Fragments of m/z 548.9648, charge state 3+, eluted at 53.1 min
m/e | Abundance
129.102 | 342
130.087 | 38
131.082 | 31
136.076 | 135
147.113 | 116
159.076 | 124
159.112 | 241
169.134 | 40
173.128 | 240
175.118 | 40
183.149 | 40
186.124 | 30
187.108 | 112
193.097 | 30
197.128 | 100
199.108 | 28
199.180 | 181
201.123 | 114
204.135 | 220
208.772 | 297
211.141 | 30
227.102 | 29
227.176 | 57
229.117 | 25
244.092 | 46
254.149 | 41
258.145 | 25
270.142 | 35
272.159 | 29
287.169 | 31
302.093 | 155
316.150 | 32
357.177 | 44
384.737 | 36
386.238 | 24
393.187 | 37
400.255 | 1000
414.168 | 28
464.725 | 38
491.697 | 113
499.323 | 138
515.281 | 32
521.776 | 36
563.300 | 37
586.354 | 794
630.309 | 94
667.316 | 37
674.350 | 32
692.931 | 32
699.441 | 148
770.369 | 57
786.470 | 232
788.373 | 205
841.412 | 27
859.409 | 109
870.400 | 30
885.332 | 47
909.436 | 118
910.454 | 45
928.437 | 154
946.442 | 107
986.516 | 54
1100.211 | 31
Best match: SAKVEDTGASISVPVGK (99%)
Error: -0.3 ppm; Cleavages seen: 13 of 16; Protein's organism: Liquorilactobacillus hordei; Neutral mass: 1643.873 Da
What each peak is:
- y1-H2O, 129.10
- y1-NH3, 130.09
- a2, 131.08
- y1, 147.11
- b2, 159.08
- VP-CO internal, 169.13
- SI-CO internal, 173.13
- y2-H2O, 186.12
- y2-NH3, 187.11
- VP internal, 197.13
- SI internal, 201.12
- y2, 204.14
- VE internal, 229.12
- PVG internal, 254.15
- b5++, 258.15
- b3-NH3, 270.14
- ASI internal, 272.16
- b3, 287.17
- b7-H2O++, 357.18
- y8-H2O++, 384.74
- b4, 386.24
- y4, 400.26
- b10-H2O++, 464.73
- y5, 499.32
- b5, 515.28
- y6, 586.35
- b6, 630.31
- y7, 699.44
- b8-H2O, 770.37
- y8, 786.47
- b8, 788.37
- b9-H2O, 841.41
- b9, 859.41
- b10-H2O, 928.44
- b10, 946.44

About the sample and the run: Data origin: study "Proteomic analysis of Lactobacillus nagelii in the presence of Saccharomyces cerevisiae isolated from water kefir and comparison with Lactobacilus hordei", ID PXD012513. Conditions of this sample: organism: Liquorilactobacillus hordei; strain: TMW 1.1822; material: whole culture cells; treatment: none (single culture); time: 10 hour; medium: water kefir medium. Digestion protease: trypsin. How were the spectra acquired? On Q Exactive HF, using HCD.